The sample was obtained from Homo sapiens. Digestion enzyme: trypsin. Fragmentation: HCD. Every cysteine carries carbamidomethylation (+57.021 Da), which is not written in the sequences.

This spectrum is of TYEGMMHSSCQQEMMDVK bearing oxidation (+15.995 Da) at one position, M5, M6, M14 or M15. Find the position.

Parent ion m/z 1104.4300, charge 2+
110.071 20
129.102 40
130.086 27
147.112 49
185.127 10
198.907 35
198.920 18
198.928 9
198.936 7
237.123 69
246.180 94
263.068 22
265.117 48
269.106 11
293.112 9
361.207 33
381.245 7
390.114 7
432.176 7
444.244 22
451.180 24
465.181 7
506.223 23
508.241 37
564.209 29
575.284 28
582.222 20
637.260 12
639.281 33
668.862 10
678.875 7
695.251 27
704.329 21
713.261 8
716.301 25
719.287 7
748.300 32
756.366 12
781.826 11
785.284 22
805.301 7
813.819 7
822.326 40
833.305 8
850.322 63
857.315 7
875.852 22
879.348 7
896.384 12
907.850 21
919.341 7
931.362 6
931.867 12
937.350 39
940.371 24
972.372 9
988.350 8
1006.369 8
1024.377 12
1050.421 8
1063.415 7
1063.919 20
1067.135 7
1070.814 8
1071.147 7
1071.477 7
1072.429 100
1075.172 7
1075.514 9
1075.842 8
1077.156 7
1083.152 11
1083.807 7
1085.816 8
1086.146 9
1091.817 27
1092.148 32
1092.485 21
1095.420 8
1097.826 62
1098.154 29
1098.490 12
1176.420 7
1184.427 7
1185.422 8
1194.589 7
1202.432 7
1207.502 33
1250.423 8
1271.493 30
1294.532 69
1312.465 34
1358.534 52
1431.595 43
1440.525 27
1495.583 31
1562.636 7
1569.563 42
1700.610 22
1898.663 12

It is M15, and not M14, that fits y4 at 508.241 and b14 at 1700.610. For b7 at 850.322, y11 at 1358.534 and b13 at 1569.563, M15 gives a match and placement on M6 gives none. Compatible with b7 at 850.322, y11 at 1358.534 and b13 at 1569.563: M15. Not compatible: M5. site: M15 | peptide: TYEGMMHSSCQQEMM[+15.9949]DVK.

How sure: 0.98
Peak labels:
  147.112 y1
  246.180 y2
  361.207 y3
  508.241 y4
  639.281 y5
  896.384 y7
  1271.493 y10
  1358.534 y11
  1495.583 y12
  748.300 y12^2+
  813.819 y13^2+
  879.348 y14^2+
  907.850 y15^2+
  972.372 y16^2+
  265.117 b2
  451.180 b4
  582.222 b5
  713.261 b6
  850.322 b7
  937.350 b8
  1024.377 b9
  1312.465 b11
  1440.525 b12
  1569.563 b13
  785.284 b13^2+
  1700.610 b14
  129.102 y1-H2O
  130.086 y1-NH3
  444.244 y4-CH4SO
  575.284 y5-CH4SO
  704.329 y6-CH4SO
  1207.502 y10-CH4SO
  1294.532 y11-CH4SO
  1431.595 y12-CH4SO
  716.301 y12-CH4SO^2+
  1562.636 y13-CH4SO
  805.301 y13-NH3^2+
  875.852 y15-CH4SO^2+
  940.371 y16-CH4SO^2+
  564.209 b5-H2O
  695.251 b6-H2O
  919.341 b8-H2O
  1006.369 b9-H2O
  1898.663 b16-CH4SO
  237.123 a2
  822.326 a7
  1072.429 parent-CH4SO^2+
  1095.420 parent-H2O^2+
  263.068 int M[+15.9949]D
  269.106 int MH
  293.112 int YE
  110.071 immonium H